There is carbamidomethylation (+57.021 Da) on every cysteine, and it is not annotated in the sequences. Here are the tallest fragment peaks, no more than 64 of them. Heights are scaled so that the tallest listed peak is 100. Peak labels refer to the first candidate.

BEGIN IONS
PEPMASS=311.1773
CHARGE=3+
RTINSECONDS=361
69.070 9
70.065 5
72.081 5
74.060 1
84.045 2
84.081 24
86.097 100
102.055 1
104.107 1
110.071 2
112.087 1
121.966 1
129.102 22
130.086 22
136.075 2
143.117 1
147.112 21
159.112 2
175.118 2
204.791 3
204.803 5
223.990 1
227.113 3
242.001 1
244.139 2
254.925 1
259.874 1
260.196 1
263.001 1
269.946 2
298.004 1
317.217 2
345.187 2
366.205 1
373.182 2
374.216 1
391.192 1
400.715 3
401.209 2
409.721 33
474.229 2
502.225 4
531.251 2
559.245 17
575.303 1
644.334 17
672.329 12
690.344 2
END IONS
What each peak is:
| m/z | ion |
|---|---|
| 147.112 | y1+ |
| 74.060 | y1++ |
| 260.196 | y2+ |
| 317.217 | y3+ |
| 159.112 | y3++ |
| 575.303 | y5+ |
| 366.205 | y6++ |
| 409.721 | y7++ |
| 672.329 | b6+ |
| 129.102 | y1-H2O+ |
| 130.086 | y1-NH3+ |
| 400.715 | y7-H2O++ |
| 401.209 | y7-NH3++ |
| 644.334 | a6+ |
| 244.139 | internal-SR |
| 373.182 | internal-SRE |
| 502.225 | internal-SREE |
| 84.045 | E-H2O immonium |
| 84.081 | K-NH3 immonium |
| 86.097 | L/I immonium |
| 102.055 | E immonium |
| 112.087 | R-NH3 immonium |
First choice: ISREEGLK, probability 99%
Precursor error: -3.6 ppm
Bonds covered: 6 of 7
Species: Mus musculus

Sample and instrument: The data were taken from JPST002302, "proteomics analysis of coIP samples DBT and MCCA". This one is from Mus musculus. The sample: genotype: wild type; treatment: anti-MCCA antibody pull-down. Proteins were proteolysed with trypsin. Fragmentation was carried out by HCD, with Q Exactive as the instrument.